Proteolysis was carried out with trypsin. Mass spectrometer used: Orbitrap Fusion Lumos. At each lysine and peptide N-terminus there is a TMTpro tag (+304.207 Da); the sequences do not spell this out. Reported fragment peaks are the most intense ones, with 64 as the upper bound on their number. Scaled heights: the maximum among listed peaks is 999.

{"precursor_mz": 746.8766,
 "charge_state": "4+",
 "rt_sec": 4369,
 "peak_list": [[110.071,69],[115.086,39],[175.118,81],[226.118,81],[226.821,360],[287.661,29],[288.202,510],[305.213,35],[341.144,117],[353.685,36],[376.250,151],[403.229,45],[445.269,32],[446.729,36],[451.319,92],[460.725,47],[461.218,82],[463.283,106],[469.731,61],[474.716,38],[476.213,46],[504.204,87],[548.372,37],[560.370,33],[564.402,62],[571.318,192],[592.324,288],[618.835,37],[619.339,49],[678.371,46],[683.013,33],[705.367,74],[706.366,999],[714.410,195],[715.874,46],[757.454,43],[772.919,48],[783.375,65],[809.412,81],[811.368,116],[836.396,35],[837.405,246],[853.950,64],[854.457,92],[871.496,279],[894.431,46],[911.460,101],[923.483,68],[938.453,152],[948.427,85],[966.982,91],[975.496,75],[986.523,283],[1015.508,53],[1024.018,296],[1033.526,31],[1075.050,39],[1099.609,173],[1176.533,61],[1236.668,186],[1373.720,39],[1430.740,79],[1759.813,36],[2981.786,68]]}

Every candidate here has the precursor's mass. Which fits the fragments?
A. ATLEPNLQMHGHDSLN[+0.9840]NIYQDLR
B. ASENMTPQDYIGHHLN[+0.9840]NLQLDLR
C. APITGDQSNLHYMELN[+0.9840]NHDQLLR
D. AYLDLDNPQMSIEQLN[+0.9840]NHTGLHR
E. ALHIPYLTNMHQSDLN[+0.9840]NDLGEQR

B: ASENMTPQDYIGHHLN[+0.9840]NLQLDLR. For the b and y ions, the match counts are 4 for A, 23 for B, 3 for C, 3 for D and 2 for E.

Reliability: very high, 98%
Peaks accounted for: 110.071 immonium H; 175.118 y1; 226.118 PQ internal; 288.202 y2; 305.213 cleaved tag; 341.144 PQD internal; 376.250 b1; 403.229 y3; 445.269 b2-H2O; 463.283 b2; 504.204 PQDY internal; 592.324 b3; 618.835 y10^2+; 619.339 y10^2+ isotope; 678.371 a4; 683.013 y17^3+; 706.366 b4; 715.874 y12^2+; 757.454 y6; 809.412 a5; 837.405 b5; 853.950 y14^2+; 854.457 y14^2+ isotope; 871.496 y7; 911.460 y15^2+; 938.453 b6; 966.982 y16-NH3^2+; 975.496 y16^2+; 986.523 y8; 1015.508 y17-NH3^2+; 1024.018 y17^2+; 1099.609 y9; 1236.668 y10; 1373.720 y11; 1430.740 y12